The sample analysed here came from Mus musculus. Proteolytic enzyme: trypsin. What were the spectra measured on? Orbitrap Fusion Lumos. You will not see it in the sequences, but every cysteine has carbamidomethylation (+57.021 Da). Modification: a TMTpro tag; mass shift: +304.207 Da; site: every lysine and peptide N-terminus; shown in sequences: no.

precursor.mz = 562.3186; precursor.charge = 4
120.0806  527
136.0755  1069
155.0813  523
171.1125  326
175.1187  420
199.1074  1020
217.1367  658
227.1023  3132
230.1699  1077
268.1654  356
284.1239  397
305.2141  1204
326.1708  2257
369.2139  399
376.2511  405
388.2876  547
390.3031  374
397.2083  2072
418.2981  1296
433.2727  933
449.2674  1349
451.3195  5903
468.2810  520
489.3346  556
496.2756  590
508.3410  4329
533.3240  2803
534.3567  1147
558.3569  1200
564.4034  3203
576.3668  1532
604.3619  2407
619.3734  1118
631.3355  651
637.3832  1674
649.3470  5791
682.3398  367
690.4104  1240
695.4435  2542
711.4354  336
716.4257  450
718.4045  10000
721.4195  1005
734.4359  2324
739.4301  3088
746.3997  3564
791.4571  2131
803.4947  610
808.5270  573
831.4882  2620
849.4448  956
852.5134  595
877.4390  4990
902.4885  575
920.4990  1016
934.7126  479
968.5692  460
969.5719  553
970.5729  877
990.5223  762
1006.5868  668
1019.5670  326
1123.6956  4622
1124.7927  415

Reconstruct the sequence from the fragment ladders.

With m/z 562.3186 and charge 4+, the precursor has a neutral mass of 2245.245 Da.

y ions, from the C-terminus, starting at water plus a proton (19.018):
y1 451.3195: +432.3017 = K(+304.21)
y2 508.3410: +57.0215 = G
y3 637.3832: +129.0422 = E
y4 734.4359: +97.0527 = P
y5 791.4571: +57.0212 = G
y6 920.4990: +129.0419 = E
y7 1019.5670: +99.0680 = V
From the last y ion to the whole peptide (MH+): 1226.69 = a stretch of undetermined residues

Reading from the N-terminal end, the b series starts at a proton (1.007):
b1 418.2981: +417.2908 = L/I with the terminal +304.21
b2 533.3240: +115.0259 = D
b3 604.3619: +71.0379 = A
b4 718.4045: +114.0426 = N
b5 831.4882: +113.0837 = L/I

Between the cleavages of b 831.4882 and y 1019.5670, by the precursor mass: 396.20 = a stretch of undetermined residues

From these steps alone: LDANL[396.20 Da]VEGPEGK. L = Leu or Ile.

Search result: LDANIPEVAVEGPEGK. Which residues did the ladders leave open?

PEVA weighs 396.201, for the gap of 396.20.
Whole peptide: calculated 2245.245 Da, measured 2245.245.

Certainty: firm, 99%
Ion assignments:
451.3195	y1
508.3410	y2
637.3832	y3
734.4359	y4
791.4571	y5
920.4990	y6
1019.5670	y7
418.2981	b1
533.3240	b2
604.3619	b3
718.4045	b4
831.4882	b5
619.3734	y3-H2O
716.4257	y4-H2O
902.4885	y6-H2O
390.3031	a1
576.3668	a3
690.4104	a4
803.4947	a5
155.0813	GP internal
171.1125	VA internal
199.1074	PE-CO internal
227.1023	PE internal
284.1239	EGP internal
326.1708	PEV internal
397.2083	PEVA internal
496.2756	PEVAV internal
305.2141	cleaved tag